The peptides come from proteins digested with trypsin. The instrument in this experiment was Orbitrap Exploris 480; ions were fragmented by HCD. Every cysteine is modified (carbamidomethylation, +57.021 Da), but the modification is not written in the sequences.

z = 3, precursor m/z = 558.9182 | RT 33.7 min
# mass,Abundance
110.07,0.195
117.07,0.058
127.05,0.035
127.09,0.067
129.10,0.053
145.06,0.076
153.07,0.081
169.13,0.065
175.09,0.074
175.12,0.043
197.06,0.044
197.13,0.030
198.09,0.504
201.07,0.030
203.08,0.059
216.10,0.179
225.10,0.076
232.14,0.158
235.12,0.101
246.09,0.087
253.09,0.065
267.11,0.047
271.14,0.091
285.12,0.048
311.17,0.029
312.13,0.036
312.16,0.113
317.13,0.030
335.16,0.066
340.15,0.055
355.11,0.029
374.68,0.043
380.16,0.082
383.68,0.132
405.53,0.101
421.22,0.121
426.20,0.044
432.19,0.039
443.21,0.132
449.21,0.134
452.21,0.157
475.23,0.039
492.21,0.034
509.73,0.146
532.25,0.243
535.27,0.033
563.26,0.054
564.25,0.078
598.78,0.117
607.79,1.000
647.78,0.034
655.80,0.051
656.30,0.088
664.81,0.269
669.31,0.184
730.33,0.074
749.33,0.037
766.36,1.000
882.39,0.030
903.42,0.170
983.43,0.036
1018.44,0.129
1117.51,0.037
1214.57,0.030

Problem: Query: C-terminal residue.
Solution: Arginine, i.e. R.

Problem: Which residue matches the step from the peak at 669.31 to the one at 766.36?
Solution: A gap of 97.05 fits proline (P), residue mass 97.05.

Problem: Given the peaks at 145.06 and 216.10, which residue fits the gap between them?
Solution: A residue mass of 71.04, that of alanine (A), matches the observed gap of 71.04.

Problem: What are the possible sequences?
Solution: GSAMNPVDHPHGGGEGR [99%]

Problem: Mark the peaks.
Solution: 110.07 -> H immonium, 117.07 -> a2, 127.05 -> b2-H2O, 145.06 -> b2, 169.13 -> internal-PV-CO, 175.09 -> internal-AM-CO, 175.12 -> y1, 197.13 -> internal-PV, 198.09 -> b3-H2O, 203.08 -> internal-AM, 216.10 -> b3, 225.10 -> internal-DH-CO, 232.14 -> y2, 235.12 -> internal-HP, 246.09 -> internal-MN, 253.09 -> internal-DH, 311.17 -> internal-NPV, 312.16 -> internal-PVD, 317.13 -> internal-AMN, 335.16 -> y7^2, 374.68 -> y8-H2O^2, 383.68 -> y8^2, 426.20 -> internal-NPVD, 443.21 -> y9-H2O^2, 449.21 -> internal-PVDH, 452.21 -> y9^2, 475.23 -> y5, 509.73 -> y10^2, 532.25 -> y6, 598.78 -> y12-H2O^2, 607.79 -> y12^2, 655.80 -> y13-H2O^2, 656.30 -> y13-NH3^2, 664.81 -> y13^2, 669.31 -> y7, 730.33 -> y14^2, 749.33 -> y8-NH3, 766.36 -> y8, 903.42 -> y9, 1018.44 -> y10, 1117.51 -> y11, 1214.57 -> y12

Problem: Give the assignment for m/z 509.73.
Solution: The peak at m/z 509.73 belongs to y10^2, i.e. the last 10 residues (DHPHGGGEGR), charge 2+.

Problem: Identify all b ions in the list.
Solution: b2 and b3.

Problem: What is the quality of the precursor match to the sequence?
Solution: Calculation gives m/z 558.9182, hence an error of 0.0 ppm.

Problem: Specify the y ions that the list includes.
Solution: y1, y2, y5, y6, y7, y8, y9, y10, y11, y12, y13 and y14.